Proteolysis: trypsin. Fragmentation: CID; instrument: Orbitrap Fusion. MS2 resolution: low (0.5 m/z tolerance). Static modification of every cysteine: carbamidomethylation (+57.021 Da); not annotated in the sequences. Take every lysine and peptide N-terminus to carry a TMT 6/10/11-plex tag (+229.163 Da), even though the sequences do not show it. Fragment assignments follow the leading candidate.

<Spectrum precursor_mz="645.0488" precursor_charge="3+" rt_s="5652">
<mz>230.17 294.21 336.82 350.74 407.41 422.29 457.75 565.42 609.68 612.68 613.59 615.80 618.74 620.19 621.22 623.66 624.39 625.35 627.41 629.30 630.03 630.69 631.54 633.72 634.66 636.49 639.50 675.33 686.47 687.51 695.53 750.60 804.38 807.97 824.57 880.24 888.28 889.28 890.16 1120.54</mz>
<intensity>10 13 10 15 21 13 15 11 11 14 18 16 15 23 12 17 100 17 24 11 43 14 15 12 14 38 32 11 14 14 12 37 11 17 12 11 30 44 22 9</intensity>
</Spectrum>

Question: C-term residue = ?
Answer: Arginine, R.

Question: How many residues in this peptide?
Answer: A total of 12 residues.

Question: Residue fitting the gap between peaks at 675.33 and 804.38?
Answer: The spacing of 129.05 matches glutamate (E), whose residue mass is 129.04.

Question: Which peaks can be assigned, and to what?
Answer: 294.21: b1++, 350.74: b2++, 407.41: b3++, 457.75: b4++ or y7-H2O++, 565.42: b6++, 630.03: b7++, 675.33: y5, 686.47: b8++, 750.60: b9++, 804.38: y6, 880.24: b11++, 1120.54: y9

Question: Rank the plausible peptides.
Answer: KLLTSQELQMQR [almost certain]